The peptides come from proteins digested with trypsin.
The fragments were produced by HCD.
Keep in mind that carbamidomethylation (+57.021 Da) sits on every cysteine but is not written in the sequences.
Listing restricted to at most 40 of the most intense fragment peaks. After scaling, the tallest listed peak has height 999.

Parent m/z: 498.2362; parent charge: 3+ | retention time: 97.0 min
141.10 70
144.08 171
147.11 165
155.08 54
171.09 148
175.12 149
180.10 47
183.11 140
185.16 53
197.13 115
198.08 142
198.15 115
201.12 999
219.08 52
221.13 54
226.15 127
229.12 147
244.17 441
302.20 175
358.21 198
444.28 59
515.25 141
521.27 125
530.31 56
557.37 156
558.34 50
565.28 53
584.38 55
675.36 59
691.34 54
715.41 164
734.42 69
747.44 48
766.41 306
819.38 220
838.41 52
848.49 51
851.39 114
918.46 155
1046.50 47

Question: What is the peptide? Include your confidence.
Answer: DLAM[Oxidation]QVCEHFVK
Probability correct: 0.99

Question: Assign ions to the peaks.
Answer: 147.11 = y_1, 197.13 = y_3²⁺, 530.31 = y_4, 819.38 = y_6, 918.46 = y_7, 1046.50 = y_8, 229.12 = b_2, 515.25 = y_8-NH3²⁺, 201.12 = a_2